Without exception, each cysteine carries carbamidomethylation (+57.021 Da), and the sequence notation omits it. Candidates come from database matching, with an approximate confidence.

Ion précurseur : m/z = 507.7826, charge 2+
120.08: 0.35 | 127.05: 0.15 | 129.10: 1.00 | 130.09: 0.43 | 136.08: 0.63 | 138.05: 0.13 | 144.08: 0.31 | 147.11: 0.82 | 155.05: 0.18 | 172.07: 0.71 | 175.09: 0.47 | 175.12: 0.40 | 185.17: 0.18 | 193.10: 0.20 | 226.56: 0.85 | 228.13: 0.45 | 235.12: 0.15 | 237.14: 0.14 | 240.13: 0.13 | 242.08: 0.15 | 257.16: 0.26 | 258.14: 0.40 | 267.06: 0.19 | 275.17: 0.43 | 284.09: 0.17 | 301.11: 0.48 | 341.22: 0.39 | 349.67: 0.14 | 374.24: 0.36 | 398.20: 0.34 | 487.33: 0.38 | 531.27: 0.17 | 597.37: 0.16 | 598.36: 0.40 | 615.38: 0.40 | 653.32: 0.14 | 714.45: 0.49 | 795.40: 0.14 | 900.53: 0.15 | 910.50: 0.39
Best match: NGEVQLVQK - 99%
Elemental formula: C43H75N13O15; Share of listed intensity explained: 55%; Bond coverage: 7 of 8; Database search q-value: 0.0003; Taxon: Fervidobacterium changbaicum; Measured neutral mass: 1013.551 Da; Order taken from the database: N1-G2
Interpreted peaks:
129.10,y1-H2O
130.09,y1-NH3
144.08,a2
147.11,y1
155.05,b2-NH3
172.07,b2
228.13,int. VQ
257.16,y2-H2O
258.14,y2-NH3
275.17,y2
284.09,b3-NH3
301.11,b3
341.22,int. VQL
374.24,y3
487.33,y4
615.38,y5
714.45,y6

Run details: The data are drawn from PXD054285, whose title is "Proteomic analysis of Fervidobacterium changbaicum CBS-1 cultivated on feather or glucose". Species: Fervidobacterium changbaicum. The sample: strain: CBS-1; genome: CP026721. Enzyme used for proteolysis: trypsin. The instrument in this experiment was Orbitrap Exploris 480.